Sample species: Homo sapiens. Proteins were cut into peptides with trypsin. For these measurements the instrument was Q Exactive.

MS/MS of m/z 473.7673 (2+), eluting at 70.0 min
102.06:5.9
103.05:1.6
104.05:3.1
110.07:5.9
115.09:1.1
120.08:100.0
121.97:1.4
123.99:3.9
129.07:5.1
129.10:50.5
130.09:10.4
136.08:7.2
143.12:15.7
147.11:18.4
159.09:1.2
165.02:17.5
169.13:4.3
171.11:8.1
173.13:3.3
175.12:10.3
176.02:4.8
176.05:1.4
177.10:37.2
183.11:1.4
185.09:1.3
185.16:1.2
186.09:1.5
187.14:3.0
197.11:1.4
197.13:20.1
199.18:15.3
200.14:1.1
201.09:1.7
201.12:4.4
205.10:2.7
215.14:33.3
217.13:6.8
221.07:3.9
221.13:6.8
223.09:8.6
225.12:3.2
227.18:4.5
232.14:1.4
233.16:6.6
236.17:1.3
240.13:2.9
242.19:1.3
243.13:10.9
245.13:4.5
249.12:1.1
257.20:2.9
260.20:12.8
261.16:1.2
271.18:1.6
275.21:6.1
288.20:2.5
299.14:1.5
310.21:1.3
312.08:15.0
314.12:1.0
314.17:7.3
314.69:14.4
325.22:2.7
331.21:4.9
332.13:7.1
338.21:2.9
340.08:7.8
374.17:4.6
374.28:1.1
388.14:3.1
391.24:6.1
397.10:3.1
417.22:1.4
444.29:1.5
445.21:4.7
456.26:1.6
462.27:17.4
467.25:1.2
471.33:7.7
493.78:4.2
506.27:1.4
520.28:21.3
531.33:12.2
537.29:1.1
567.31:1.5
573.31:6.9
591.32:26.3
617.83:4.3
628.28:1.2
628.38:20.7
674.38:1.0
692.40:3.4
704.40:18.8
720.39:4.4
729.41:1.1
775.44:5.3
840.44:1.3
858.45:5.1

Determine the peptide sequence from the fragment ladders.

Precursor at m/z 473.7673 and 2+, hence neutral mass 945.520 Da.

We read the y series from the C-terminus, starting from water plus a proton (19.018):
y1 147.11: +128.09 = K
y2 260.20: +113.09 = L/I
y3 391.24: +131.04 = M
y4 462.27: +71.03 = A
y5 591.32: +129.05 = E
y6 704.40: +113.08 = L/I
Last y -> MH+ (whole peptide): 242.13 = a gap that may be E + L/I, or K + N (this step gives no order)

Reading, N- to C-terminus: <242.13>LEAMLK (unresolved stretches are given as masses). Mass does not tell L from I, so L stands for either.

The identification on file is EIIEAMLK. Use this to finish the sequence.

The gap of 242.13 is EI, calculated 242.127.
Calculated mass 945.521 Da; observed 945.520 Da.

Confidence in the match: near certain, 99%
Ion assignments:
m/z 102.06: a_1
m/z 104.05: imm(M)
m/z 129.10: y_1-18
m/z 130.09: y_1-17
m/z 147.11: y_1
m/z 215.14: a_2
m/z 225.12: b_2-18
m/z 242.19: y_2-18
m/z 243.13: b_2
m/z 260.20: y_2
m/z 314.12: internal-EAM-18
m/z 314.17: internal-IEA
m/z 332.13: internal-EAM
m/z 338.21: b_3-18
m/z 391.24: y_3
m/z 445.21: internal-IEAM
m/z 462.27: y_4
m/z 467.25: b_4-18
m/z 573.31: y_5-18
m/z 591.32: y_5
m/z 704.40: y_6